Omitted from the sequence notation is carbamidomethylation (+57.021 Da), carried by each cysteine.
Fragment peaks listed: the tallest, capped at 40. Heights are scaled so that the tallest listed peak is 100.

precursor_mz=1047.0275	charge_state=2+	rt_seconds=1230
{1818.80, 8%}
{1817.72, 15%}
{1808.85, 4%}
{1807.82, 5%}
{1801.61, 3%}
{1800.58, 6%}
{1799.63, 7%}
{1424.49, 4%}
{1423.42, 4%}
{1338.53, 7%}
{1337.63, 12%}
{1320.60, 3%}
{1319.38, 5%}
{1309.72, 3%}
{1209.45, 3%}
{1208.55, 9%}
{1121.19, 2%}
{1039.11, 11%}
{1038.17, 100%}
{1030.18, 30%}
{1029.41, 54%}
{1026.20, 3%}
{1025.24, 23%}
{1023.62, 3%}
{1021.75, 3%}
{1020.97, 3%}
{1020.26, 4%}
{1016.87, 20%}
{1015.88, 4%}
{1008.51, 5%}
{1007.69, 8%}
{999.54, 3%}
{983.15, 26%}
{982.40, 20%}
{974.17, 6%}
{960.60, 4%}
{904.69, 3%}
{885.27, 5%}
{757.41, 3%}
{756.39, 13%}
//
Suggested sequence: ERGITINTSHVEYSTETR (99%)
Mods: none
Monoisotopic mass: 2092.0185 Da
Matched intensity: 45%
Bonds covered: 5 of 17
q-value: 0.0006
Source protein: Elongation factor Tu (tuf, A0A2T5IP87)
Neutral mass: 2092.040 Da
Order taken from the database: G3-I6, N7-E12, Y13-E16, T17-R18
Annotated peaks: y_12 1423.42, y_16 1807.82, y_16^2 904.69, y_17^2 982.40, b_12 1337.63, b_16 1817.72, y_6 or a_7 756.39, y_10 or b_11 1208.55, p-H2O^2 1038.17, b_12 isotope 1338.53, y_12 isotope 1424.49, y_16 isotope 1808.85, b_16 isotope 1818.80

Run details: Organism: Trichococcus patagoniensis. Recorded for this sample: strain: DSM 18806T; material: cells; treatment: growth at 0 °C; extract: French press lysate, in-gel tryptic digest; fraction: gel slice c. Digestion protease: trypsin. Note that the data were acquired on LTQ Orbitrap with CID fragmentation. Fragments were measured at unit resolution, so match them within 0.5 m/z.